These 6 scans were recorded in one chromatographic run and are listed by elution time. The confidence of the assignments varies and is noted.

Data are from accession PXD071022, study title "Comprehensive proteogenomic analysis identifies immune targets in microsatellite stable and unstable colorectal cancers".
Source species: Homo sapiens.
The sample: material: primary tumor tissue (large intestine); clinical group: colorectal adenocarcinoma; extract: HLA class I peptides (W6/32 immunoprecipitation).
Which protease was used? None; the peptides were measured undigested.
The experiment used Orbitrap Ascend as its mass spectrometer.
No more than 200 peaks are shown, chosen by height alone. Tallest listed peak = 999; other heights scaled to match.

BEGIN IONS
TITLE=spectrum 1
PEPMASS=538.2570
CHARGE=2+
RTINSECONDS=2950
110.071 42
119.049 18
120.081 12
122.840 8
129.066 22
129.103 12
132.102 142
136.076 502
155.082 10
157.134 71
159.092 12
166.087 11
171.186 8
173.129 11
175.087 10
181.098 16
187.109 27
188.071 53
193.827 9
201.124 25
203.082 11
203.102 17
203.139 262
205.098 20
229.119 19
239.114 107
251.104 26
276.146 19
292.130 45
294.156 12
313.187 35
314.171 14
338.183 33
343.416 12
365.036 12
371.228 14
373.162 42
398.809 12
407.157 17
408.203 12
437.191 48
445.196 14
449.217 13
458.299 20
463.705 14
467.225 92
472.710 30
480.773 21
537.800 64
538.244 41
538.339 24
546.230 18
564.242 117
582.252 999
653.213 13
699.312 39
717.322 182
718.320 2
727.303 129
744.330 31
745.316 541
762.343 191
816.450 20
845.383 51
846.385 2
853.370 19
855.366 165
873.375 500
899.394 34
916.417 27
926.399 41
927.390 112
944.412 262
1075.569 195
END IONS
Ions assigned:
y1 132.102
y2 203.139
b2 239.114
b3 338.183
b4 467.225
b5 582.252
b6 745.316
b6²⁺ 373.162
b7 873.375
b7²⁺ 437.191
b8 944.412
b8²⁺ 472.710
y3-H2O 313.187
y3-NH3 314.171
b4-H2O 449.217
b5-H2O 564.242
b6-H2O 727.303
b7-H2O 855.366
b8-H2O 926.399
b8-NH3 927.390
b8-H2O²⁺ 463.705
a6 717.322
a7 845.383
a8 916.417
internal TV-CO 173.129
internal TV 201.124
internal VE 229.119
internal YQ 292.130
internal DYQ 407.157
internal TVED 445.196
immonium H 110.071
immonium Y 136.076
a6 isotope 718.320
a7 isotope 846.385
Peptide: HTVEDYQAI - 99%
Theoretical neutral mass: 1074.4982 Da

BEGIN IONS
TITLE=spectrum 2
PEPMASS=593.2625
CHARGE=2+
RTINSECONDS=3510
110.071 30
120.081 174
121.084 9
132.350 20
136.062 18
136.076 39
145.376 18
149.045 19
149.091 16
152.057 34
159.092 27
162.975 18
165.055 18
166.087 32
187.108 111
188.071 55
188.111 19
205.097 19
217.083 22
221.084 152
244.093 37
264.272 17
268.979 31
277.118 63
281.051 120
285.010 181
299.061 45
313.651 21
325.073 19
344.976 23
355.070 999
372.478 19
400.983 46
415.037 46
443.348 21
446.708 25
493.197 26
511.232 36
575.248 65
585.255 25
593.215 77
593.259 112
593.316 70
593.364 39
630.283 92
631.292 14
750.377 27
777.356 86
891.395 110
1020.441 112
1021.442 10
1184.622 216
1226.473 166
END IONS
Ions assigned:
y1 166.087
b2 217.083
b5 630.283
b6 777.356
b7 891.395
b8 1020.441
y2-H2O 277.118
immonium F 120.081
immonium F isotope 121.084
b5 isotope 631.292
b8 isotope 1021.442
Peptide: SEREQFNEF - 99%
Theoretical neutral mass: 1184.5098 Da

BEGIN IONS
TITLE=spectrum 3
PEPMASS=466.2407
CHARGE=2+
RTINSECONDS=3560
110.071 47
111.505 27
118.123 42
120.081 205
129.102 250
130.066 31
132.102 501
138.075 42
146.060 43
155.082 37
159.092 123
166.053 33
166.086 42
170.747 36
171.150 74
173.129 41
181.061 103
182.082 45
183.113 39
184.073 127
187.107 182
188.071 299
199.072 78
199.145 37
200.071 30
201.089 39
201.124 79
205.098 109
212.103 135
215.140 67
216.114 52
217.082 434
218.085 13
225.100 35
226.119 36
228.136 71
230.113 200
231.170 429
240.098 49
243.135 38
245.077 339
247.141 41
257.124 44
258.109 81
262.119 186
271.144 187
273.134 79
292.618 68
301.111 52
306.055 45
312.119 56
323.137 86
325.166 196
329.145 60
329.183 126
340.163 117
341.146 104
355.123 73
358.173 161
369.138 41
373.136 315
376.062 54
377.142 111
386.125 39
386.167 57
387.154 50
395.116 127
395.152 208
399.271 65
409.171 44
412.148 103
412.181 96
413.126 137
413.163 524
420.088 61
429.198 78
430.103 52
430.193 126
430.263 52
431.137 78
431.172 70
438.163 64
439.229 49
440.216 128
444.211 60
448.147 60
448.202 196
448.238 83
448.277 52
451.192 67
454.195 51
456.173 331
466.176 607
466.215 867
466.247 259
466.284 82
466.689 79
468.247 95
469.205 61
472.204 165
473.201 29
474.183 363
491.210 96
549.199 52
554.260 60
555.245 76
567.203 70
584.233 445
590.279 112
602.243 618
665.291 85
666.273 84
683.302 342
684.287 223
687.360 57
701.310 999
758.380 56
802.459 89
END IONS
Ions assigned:
y1 132.102
y2 231.170
b2 245.077
b3 373.136
b4 474.183
b5 602.243
b6 701.310
b3-H2O 355.123
b4-H2O 456.173
b5-H2O 584.233
b6-H2O 683.302
b6-NH3 684.287
a2 217.082
internal TQV 329.183
internal QTQ-H2O 340.163
internal QTQ 358.173
a2 isotope 218.085
Peptide: DEQTQVVI - 60% / DEQTQVVL - 35%

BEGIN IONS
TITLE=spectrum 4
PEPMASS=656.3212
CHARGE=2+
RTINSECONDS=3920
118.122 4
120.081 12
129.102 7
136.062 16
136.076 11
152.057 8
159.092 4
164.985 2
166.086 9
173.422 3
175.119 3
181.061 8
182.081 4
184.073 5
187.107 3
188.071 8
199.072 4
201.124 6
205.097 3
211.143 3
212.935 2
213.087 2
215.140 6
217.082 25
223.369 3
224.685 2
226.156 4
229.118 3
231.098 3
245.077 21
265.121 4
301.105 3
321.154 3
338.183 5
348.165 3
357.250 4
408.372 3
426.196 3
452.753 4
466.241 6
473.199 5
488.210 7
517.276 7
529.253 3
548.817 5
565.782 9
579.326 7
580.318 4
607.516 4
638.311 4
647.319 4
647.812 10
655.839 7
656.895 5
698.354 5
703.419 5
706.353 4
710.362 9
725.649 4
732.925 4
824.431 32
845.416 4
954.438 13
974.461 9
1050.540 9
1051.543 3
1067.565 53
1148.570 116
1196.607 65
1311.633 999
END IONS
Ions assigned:
y1 182.081
y2 338.183
y6 824.431
y8 1067.565
y9 1196.607
b2 245.077
b4 488.210
b6 698.354
b7 845.416
b8 974.461
b9²⁺ 565.782
y2-NH3 321.154
y5-NH3 710.362
y8-NH3 1050.540
a2 217.082
parent-H2O²⁺ 647.319
parent-NH3²⁺ 647.812
parent 1311.633
immonium F 120.081
immonium Y 136.076
y8-NH3 isotope 1051.543
Peptide: DESRPLFERY - 90%
Theoretical neutral mass: 1310.6255 Da

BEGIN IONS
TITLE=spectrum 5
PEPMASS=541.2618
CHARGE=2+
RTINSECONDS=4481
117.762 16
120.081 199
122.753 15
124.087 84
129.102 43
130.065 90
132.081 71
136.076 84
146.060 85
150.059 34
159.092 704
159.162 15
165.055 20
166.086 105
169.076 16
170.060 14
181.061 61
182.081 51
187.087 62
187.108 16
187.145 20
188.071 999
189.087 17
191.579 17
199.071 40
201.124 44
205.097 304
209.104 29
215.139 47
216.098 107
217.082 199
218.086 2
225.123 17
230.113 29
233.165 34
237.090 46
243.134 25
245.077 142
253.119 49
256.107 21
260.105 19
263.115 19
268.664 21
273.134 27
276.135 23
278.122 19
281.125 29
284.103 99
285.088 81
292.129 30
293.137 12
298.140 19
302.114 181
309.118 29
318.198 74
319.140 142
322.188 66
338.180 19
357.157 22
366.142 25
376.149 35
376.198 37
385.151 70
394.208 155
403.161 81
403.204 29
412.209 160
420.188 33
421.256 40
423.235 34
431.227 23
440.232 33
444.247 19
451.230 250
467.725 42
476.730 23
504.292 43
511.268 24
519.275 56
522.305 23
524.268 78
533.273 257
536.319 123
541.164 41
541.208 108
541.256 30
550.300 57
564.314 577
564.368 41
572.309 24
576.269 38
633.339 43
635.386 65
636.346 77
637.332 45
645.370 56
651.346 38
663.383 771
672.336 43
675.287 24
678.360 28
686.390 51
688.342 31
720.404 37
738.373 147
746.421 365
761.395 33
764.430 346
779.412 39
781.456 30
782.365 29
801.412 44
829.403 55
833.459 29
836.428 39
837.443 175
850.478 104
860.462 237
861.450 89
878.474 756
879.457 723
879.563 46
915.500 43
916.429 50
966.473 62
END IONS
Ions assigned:
y1 166.086
y2 253.119
y5 651.346
y6 738.373
y7 837.443
y8 966.473
b2 245.077
b7 829.403
b8 916.429
y5-H2O 633.339
a2 217.082
a7 801.412
immonium F 120.081
a2 isotope 218.086
Peptide: DEVSRLESF - 90%
Theoretical neutral mass: 1080.5088 Da

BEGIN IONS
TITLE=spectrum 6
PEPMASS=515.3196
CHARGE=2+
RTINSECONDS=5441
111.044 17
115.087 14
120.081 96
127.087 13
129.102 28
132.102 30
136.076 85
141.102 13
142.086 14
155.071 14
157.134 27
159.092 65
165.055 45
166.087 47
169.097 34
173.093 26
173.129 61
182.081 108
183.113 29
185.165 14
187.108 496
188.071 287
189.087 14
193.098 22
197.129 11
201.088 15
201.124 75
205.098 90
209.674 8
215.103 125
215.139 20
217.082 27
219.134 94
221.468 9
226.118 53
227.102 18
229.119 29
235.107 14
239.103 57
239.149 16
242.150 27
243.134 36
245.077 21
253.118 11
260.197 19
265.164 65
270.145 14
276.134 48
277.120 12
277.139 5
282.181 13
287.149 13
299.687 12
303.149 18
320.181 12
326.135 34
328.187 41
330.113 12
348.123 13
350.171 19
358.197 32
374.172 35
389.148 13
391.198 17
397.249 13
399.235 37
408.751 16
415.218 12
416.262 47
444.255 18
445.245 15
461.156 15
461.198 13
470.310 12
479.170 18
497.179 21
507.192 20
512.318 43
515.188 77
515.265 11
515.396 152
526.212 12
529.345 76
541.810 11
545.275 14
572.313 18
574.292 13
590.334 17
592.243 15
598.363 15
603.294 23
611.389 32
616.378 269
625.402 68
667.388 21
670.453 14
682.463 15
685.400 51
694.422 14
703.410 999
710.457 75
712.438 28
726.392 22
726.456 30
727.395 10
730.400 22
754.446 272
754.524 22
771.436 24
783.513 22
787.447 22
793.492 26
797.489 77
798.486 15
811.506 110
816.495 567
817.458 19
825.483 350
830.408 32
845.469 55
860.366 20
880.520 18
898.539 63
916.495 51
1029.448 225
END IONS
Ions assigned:
y1 132.102
y2 219.134
b2 243.134
b3 399.235
b4 512.318
b5 625.402
b6 712.438
b7 811.506
b8 898.539
y2-H2O 201.124
b6-H2O 694.422
b7-H2O 793.492
b7-H2O²⁺ 397.249
b8-H2O 880.520
a2 215.139
a7 783.513
Peptide: IERILSVSL - 90%
Theoretical neutral mass: 1028.6230 Da
Likely also present: DVISSIRQL, 2+, precursor 515.80. Ions: b2 215.103, b3 328.187, b4 415.218, y3 416.262, y4 529.345, y5 616.378, y6 703.410, b7 771.436, y7 816.495